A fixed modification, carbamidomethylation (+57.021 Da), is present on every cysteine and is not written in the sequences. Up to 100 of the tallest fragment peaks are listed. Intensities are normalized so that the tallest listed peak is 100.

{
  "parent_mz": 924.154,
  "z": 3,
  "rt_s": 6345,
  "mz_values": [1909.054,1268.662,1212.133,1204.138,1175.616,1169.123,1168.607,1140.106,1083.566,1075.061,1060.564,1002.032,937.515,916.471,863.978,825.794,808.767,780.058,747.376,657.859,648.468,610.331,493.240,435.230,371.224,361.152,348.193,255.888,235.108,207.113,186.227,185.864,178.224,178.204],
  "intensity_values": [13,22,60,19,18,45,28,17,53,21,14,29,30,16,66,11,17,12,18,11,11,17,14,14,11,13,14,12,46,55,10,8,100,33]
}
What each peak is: 610.331 -> y6; 747.376 -> y7; 1060.564 -> y10; 1175.616 -> y11; 863.978 -> y16(2+); 937.515 -> y17(2+); 1002.032 -> y18(2+); 1083.566 -> y19(2+); 1140.106 -> y20(2+); 1168.607 -> y21(2+); 1212.133 -> y22(2+); 1268.662 -> y23(2+); 235.108 -> b2; 348.193 -> b3; 435.230 -> b4; 1075.061 -> y19-NH3(2+); 207.113 -> a2
Putative peptide: SFLSGLYEFPLNKVDSLLHGTFSAK [99%]
Modified residues: none; Bonds covered: 12 of 24; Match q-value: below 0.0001; Protein's organism: Homo sapiens; Order not shown by the fragments: S1-F2, P10-V14, S16-L18, G20-K25

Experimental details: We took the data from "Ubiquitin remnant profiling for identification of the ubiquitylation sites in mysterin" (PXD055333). Sample origin: Homo sapiens. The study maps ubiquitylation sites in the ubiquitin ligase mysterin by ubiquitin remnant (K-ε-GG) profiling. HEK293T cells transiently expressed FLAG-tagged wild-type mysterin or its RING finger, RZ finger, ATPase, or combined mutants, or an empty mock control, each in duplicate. The sample: strain: HEK293T; material: cells; genotype: mysterin RING finger and RZ finger mutant (H4014N/H4509A) overexpression; extract: K-ε-GG ubiquitin remnant peptide enrichment. enzyme=trypsin. Which instrument and fragmentation? Orbitrap Fusion Lumos and HCD.